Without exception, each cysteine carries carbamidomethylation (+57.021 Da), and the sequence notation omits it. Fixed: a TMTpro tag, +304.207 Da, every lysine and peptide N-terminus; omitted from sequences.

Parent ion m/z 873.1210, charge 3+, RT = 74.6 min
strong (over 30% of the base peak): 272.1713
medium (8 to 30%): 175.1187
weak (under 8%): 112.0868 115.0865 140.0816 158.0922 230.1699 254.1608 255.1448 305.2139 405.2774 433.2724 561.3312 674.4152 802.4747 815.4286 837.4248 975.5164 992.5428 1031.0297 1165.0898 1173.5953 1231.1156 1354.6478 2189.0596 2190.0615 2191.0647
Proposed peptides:
1) QQTSSRPPASVGELSSSGLGDPR [probable]
PTMs: only the fixed ones
Formula: C102[13C]7H182N32[15N]2O40
Monoisotopic mass: 2616.3428 Da
Precursor error: -0.6 ppm
Share of listed intensity explained: 85%
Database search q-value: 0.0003
Taxon: Homo sapiens
Precursor neutral mass: 2616.341 Da
Interpreted peaks: 112.0868 = imm R-NH3, 158.0922 = y1-NH3, 175.1187 = y1, 254.1608 = y2-H2O, 255.1448 = y2-NH3, 272.1713 = y2, 305.2139 = tag ion, 405.2774 = a1, 433.2724 = b1, 561.3312 = b2, 815.4286 = b13^2+, 975.5164 = b6-NH3, 992.5428 = b6, 1031.0297 = b18^2+, 1165.0898 = b21-NH3^2+, 1173.5953 = b21^2+

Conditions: The sample was sourced from Homo sapiens. Enzymatic digestion was performed using trypsin. Spectra were recorded on Orbitrap Exploris 480 using HCD fragmentation.